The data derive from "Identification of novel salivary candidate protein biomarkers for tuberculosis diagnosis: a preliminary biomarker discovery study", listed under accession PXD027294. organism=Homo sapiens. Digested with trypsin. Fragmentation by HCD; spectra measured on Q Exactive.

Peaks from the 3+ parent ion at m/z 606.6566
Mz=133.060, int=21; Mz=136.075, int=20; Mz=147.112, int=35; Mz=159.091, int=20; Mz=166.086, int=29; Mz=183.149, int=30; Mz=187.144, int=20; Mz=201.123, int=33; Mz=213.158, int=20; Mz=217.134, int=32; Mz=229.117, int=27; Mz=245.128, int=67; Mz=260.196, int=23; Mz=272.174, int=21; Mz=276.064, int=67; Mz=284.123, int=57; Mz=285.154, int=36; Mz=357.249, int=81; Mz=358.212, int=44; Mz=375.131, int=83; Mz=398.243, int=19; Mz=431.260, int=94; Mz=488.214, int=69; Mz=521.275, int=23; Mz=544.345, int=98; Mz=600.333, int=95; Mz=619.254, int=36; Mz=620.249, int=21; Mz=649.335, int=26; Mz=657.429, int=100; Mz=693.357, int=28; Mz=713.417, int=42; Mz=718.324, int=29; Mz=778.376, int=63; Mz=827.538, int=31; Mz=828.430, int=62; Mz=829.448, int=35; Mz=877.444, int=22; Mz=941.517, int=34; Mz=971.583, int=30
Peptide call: DC[Carbamidomethyl]VLMVEGSGLLLGNLK
Assignment confidence: 0.99
Bonds covered: 12 of 16 | Measured neutral mass: 1816.948 Da | Residues whose order the peaks leave open: D1-C2, G8-S9, G10-L11, G14-N15
Annotated peaks: y1 at 147.112, y2 at 260.196, y4 at 431.260, y5 at 544.345, y6 at 657.429, y8 at 827.538, y10 at 971.583, b2 at 276.064, b3 at 375.131, b4 at 488.214, b5 at 619.254, b6 at 718.324, y14-H2O^2 at 713.417, internal-VE-CO at 201.123, internal-VL at 213.158, internal-VE at 229.117, internal-LGN at 285.154